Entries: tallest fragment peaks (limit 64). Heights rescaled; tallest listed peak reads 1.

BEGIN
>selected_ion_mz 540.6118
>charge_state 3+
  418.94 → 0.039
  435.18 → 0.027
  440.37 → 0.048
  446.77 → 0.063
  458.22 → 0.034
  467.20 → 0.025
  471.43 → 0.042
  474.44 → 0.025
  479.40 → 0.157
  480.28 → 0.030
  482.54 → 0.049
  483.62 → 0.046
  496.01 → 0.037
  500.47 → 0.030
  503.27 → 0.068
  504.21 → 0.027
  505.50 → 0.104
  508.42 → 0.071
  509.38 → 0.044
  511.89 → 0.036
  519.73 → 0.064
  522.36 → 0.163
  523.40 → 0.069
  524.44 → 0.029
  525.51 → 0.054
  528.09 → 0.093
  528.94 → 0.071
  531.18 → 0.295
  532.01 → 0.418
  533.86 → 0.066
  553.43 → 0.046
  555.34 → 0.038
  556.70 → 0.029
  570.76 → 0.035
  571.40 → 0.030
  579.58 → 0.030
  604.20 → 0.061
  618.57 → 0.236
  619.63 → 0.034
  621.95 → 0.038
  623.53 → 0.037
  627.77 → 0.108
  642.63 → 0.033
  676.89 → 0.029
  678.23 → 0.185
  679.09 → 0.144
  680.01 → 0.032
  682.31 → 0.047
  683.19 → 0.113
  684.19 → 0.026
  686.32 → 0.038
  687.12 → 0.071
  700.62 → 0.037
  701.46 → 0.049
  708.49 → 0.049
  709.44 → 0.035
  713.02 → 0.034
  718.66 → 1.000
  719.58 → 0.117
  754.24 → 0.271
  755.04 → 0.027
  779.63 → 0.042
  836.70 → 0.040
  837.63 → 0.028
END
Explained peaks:
- y11^2, 618.57
- y12^2 +E, 683.19
- y13^2 +A, 718.66
- y13^3, 479.40
- y14^2 +A, 754.24
ID: IAAEGM(+15.99)VVSYIHASR
Certainty: probable
Other contenders: n/a
Molecular formula: C70H114N20O22S | Theoretical neutral mass: 1618.8137 Da | Precursor error: -0.1 ppm | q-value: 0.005

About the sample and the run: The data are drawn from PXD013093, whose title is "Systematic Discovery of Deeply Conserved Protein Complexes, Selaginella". The sample derives from Selaginella moellendorffii. Experimental condition: run type: fraction series; material: green tissue; extract: native protein extract, size exclusion chromatography; fraction: SEC fraction 06. Proteins were subjected to digestion with trypsin. Instrument: Orbitrap Fusion Lumos. Fragment masses are of low resolution, good to about 0.5 m/z.